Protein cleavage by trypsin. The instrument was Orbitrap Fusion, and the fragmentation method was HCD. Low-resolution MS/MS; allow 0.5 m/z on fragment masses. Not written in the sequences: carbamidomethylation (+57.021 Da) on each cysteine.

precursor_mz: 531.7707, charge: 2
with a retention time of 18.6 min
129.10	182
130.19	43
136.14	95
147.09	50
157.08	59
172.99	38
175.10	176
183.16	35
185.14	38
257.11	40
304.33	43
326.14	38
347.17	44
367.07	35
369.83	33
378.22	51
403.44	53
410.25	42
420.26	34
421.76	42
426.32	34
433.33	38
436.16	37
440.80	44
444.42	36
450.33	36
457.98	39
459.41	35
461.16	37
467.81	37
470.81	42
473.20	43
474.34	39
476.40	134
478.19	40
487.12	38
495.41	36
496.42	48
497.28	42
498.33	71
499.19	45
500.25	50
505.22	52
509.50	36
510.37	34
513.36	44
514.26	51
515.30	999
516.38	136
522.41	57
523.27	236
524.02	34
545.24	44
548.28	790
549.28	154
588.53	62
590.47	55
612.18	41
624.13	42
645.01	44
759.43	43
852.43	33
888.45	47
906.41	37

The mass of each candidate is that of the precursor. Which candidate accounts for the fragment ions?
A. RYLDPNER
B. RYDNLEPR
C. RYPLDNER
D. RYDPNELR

The answer is RYLDPNER, option A. The number of matched b and y ions is 10 for A, 6 for B, 7 for C and 4 for D.

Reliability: 99%
Interpreted peaks: {"515.30": "y4", "548.28": "b4", "129.10": "a1", "175.10": "y1", "549.28": "b4 isotope", "516.38": "y4 isotope", "136.14": "imm Y", "157.08": "y1-H2O", "759.43": "b6", "433.33": "b3", "906.41": "y7"}